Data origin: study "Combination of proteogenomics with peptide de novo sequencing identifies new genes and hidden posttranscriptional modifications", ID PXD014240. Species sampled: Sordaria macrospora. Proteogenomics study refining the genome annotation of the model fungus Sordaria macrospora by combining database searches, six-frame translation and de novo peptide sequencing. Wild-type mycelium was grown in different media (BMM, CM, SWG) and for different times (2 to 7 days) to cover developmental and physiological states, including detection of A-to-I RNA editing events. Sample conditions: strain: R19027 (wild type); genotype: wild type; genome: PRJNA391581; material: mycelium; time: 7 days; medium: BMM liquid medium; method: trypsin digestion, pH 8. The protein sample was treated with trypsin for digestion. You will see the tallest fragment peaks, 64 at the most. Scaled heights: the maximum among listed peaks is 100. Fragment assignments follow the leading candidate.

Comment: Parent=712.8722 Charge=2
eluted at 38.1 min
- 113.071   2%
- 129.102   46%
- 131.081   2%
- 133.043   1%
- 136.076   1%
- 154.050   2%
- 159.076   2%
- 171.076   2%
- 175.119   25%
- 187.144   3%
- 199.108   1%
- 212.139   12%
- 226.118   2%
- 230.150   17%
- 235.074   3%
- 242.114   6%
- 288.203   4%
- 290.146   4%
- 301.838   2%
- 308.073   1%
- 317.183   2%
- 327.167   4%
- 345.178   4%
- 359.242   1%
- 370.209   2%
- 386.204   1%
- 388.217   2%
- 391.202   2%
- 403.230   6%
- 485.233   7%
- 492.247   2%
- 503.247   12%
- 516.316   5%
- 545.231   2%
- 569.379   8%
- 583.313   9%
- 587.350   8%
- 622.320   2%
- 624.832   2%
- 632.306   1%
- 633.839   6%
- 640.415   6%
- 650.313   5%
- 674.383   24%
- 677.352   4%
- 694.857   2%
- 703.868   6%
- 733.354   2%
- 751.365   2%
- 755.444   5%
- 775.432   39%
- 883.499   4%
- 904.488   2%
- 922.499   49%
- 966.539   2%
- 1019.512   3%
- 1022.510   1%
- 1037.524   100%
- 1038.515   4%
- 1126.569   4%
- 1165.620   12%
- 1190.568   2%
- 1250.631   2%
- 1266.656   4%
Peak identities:
ion	m/z
y1	175.12
y2	290.15
y3	403.23
y4	516.32
y5	587.35
y6	674.38
y7	775.43
y8	922.50
y9	1037.52
y10	1165.62
y10²⁺	583.31
y11	1266.66
y11²⁺	633.84
y12²⁺	677.35
b2	159.08
b4	388.22
b5	503.25
b6	650.31
b7	751.37
b10	1022.51
b12	1250.63
y3-NH3	386.20
y8-H2O	904.49
y9-H2O	1019.51
y11-H2O²⁺	624.83
b3-H2O	242.11
b4-H2O	370.21
b5-H2O	485.23
b6-H2O	632.31
b7-H2O	733.35
a2	131.08
a6	622.32
precursor-H2O²⁺	703.87
TK-H2O internal	212.14
TK internal	230.15
STK internal	317.18
TKD-H2O internal	327.17
TKD internal	345.18
TKDF internal	492.25
Match: ASTKDFTSAIIDR
Confidence: near certain, 99%
Modified residues: none; Monoisotopic mass: 1423.7307 Da; Matched intensity: 78%; Bonds covered: 12 of 12; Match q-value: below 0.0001; From protein: Isocitrate dehydrogenase [NAD] subunit 2, mitochondrial (SMACR_00855, A0A8S9A8N9); Position in protein: 366-378; Precursor neutral mass: 1423.730 Da